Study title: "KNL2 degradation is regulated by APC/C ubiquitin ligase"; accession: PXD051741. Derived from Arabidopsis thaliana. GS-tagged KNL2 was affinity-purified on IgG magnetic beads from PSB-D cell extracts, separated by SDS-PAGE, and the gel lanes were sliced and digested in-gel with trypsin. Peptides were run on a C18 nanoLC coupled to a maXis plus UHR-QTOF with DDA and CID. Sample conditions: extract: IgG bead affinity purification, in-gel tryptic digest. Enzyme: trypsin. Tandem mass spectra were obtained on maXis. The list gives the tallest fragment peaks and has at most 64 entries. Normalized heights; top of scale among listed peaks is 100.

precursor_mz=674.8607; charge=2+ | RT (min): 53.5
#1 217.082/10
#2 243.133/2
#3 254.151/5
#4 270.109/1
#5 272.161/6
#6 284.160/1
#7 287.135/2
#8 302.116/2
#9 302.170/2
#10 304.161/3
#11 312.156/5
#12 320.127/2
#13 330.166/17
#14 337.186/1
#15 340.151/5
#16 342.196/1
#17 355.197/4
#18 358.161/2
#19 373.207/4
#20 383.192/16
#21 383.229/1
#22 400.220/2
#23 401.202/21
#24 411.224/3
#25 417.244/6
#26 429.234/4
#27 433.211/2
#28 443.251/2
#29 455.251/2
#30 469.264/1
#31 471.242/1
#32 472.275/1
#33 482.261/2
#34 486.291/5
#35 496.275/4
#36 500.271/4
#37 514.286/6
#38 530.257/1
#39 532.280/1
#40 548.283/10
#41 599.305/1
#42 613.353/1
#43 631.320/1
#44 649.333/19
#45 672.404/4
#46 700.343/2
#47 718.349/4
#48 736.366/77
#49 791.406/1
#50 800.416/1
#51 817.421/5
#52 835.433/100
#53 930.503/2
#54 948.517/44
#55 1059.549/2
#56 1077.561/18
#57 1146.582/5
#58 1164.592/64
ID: AISEIVSTMIER (prob. 0.99)
Modified residues: none
Theoretical neutral mass: 1347.7068 Da
Precursor error: +0.0 ppm
Matched intensity: 91%
Bonds covered: 9 of 11
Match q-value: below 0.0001
Observed mass: 1347.707 Da
Peak labels: int SE 217.082, int EI 243.133, b3-18 254.151, b3 272.161, y2-17 287.135, int STM-18 302.116, y2 304.161, int ISE-18 312.156, int STM 320.127, int ISE 330.166, a4 373.207, b4-18 383.192, y3-17 400.220, b4 401.202, y3 417.244, int SEIV 429.234, int STMI 433.211, int ISEI 443.251, a5 486.291, b5-18 496.275, b5 514.286, y4 548.283, b6 613.353, y5-18 631.320, y5 649.333, y6-18 718.349, y6 736.366, y7-18 817.421, y7 835.433, y8-18 930.503, y8 948.517, y9-18 1059.549, y9 1077.561, y10-18 1146.582, y10 1164.592